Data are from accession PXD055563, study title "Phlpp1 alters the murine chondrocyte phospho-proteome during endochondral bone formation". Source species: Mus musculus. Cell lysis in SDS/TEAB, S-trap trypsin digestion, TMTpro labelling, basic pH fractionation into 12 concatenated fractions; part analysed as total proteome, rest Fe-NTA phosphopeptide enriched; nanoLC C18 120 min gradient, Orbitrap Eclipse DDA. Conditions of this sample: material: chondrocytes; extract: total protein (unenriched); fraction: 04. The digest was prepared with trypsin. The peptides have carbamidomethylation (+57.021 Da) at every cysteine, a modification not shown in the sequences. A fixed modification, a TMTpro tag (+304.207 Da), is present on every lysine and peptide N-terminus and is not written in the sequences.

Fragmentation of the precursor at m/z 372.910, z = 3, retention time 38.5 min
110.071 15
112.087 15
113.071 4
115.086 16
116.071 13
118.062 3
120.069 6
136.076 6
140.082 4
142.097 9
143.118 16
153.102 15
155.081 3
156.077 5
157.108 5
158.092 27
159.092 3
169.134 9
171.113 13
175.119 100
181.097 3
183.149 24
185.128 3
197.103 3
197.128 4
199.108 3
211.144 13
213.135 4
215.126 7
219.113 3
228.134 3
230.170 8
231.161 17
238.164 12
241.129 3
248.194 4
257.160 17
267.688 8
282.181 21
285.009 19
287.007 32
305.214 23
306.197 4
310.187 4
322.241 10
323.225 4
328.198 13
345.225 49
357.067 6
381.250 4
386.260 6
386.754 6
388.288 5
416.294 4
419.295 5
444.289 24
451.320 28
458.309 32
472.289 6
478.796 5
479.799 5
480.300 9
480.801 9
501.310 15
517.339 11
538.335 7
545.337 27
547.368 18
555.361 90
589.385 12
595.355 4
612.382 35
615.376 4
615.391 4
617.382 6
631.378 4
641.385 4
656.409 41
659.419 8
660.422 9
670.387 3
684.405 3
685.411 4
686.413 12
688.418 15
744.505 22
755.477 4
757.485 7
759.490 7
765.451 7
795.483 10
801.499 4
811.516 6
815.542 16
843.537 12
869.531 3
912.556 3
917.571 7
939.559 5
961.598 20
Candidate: RTPIAVR - 99%
Mods: only the fixed ones | Molecular formula: C43[13C]7H90N14[15N]2O12 | Share of listed intensity explained: 44% | Backbone bonds with an ion: 6 of 6 | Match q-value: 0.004 | Precursor neutral mass: 1115.708 Da | Residues whose order the peaks leave open: none
Ion assignments:
175.12,y1
555.36,y5
345.23,y3
656.41,y6
458.31,y4
158.09,y1-NH3
545.34,b2-NH3
305.21,cleaved tag
282.18,int(PIA)
257.16,y2-NH3
231.16,b1++
815.54,a5
112.09,imm(R-NH3)
328.20,y3-NH3
843.54,b5
659.42,b3
538.34,y5-NH3
386.75,b4++
157.11,y1-H2O
381.25,int(PIAV)
755.48,b4-NH3